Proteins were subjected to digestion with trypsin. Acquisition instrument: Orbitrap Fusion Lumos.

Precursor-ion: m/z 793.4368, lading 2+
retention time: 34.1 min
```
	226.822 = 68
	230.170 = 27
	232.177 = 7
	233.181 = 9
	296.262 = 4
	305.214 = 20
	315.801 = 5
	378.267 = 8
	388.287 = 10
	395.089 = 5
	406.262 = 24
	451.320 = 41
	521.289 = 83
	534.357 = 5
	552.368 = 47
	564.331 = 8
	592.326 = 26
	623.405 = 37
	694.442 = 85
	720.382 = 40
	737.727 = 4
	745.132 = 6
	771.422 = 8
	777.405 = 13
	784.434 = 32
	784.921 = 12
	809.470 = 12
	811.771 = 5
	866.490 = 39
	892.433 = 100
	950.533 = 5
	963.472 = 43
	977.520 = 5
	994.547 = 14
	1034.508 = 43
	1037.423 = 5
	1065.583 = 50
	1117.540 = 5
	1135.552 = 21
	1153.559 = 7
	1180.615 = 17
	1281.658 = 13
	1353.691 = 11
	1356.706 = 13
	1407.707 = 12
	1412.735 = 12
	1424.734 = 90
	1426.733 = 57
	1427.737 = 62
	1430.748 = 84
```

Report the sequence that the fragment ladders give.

The neutral mass is 1584.859 Da for the 2+ precursor at m/z 793.4368.

y-ion series, C-terminus onward, starting at 19.018 (water plus a proton):
y1 451.320: +432.302 = K(+304.21)
y2 552.368: +101.048 = T
y3 623.405: +71.037 = A
y4 694.442: +71.037 = A
y5 809.470: +115.028 = D
y6 866.490: +57.020 = G
y7 994.547: +128.057 = Q
y8 1065.583: +71.036 = A
y9 1180.615: +115.032 = D
How far from the last y ion to MH+? 405.25 = T with the terminal +304.21

b series, N-terminal residue first, counted from a proton (1.007):
b1 406.262: +405.255 = T with the terminal +304.21
b2 521.289: +115.027 = D
b3 592.326: +71.037 = A
b4 720.382: +128.056 = Q
b5 777.405: +57.023 = G
b6 892.433: +115.028 = D
b7 963.472: +71.039 = A
b8 1034.508: +71.036 = A
b9 1135.552: +101.044 = T
MH+ minus water minus the last b ion: 432.30 = K(+304.21)

The peptide that matches is (+304.21)-TDAQGDAATK(+304.21), with a calculated mass of 1584.860 Da.

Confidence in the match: 0.99
Peak identities:
y1	451.320
y2	552.368
y3	623.405
y4	694.442
y5	809.470
y6	866.490
y7	994.547
y8	1065.583
y9	1180.615
b1	406.262
b2	521.289
b3	592.326
b4	720.382
b5	777.405
b6	892.433
b7	963.472
b8	1034.508
b9	1135.552
y2-H2O	534.357
y7-NH3	977.520
b9-H2O	1117.540
a1	378.267
a3	564.331
prec-H2O++	784.434
prec-NH3++	784.921
tag ion	305.214